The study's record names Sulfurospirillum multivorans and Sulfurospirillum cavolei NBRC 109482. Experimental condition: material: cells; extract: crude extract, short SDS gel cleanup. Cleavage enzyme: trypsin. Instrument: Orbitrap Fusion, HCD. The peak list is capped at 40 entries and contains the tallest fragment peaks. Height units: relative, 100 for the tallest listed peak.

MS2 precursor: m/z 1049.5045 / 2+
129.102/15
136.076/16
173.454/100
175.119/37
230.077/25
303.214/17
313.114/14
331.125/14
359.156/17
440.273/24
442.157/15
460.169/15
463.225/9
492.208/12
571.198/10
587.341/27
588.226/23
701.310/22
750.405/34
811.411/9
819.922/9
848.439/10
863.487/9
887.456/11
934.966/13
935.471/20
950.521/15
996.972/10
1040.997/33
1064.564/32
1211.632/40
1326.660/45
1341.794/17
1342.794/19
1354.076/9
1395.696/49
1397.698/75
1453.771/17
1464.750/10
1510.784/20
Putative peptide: NDTEQLADFNSIYFHKR
P(correct): 0.99
Molecular formula: C93H136N26O30
Share of listed intensity explained: 69%
Cleavages seen: 15 of 16
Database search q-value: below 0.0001
From protein: Phosphomethylpyrimidine synthase (thiC, A0AA86DXF0)
Species: Sulfurospirillum multivorans
Observed mass: 2096.994 Da
Residues whose order the peaks leave open: N1-D2
Interpreted peaks: y_1 +R at 175.12, y_2 +K at 303.21, y_3 +H at 440.27, y_4 +F at 587.34, y_5 +Y at 750.41, y_6 +I at 863.49, y_7 +S at 950.52, y_8 +N at 1064.56, y_9 +F at 1211.63, y_10 +D at 1326.66, y_11 +A at 1397.70, y_12 +L at 1510.78, y_13++ +Q at 819.92, y_15++ +TE at 934.97, b_2 +ND at 230.08, b_3 +T at 331.13, b_4 +E at 460.17, b_5 +Q at 588.23, b_6 +L at 701.31, y_13-NH3++ at 811.41, b_3-H2O at 313.11, b_4-H2O at 442.16, b_5-NH3 at 571.20, p-NH3++ at 1041.00, int. TEQ at 359.16, immonium Y at 136.08, y_15++ M+1 at 935.47